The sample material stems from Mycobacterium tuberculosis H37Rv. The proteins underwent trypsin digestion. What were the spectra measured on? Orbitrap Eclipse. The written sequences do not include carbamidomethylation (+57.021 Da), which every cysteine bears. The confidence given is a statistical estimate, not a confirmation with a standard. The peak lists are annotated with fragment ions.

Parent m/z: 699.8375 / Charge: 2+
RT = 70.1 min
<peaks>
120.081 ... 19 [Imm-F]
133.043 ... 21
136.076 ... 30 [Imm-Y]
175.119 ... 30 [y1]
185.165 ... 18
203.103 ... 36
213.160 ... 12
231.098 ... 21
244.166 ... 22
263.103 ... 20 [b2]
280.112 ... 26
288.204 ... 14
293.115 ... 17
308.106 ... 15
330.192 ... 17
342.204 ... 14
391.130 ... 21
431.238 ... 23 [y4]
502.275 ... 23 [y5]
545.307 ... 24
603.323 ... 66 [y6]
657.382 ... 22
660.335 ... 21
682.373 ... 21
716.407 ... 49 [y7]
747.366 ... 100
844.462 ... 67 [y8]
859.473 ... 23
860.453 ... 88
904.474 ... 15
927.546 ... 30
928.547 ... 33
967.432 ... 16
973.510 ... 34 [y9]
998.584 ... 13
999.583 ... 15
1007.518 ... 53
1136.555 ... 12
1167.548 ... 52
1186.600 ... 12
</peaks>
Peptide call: FDYEQLTAGQAR 0.99
Modified residues: none
Molecular formula: C61H91N17O21
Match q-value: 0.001
Taxon: Mycobacterium tuberculosis
Measured neutral mass: 1397.660 Da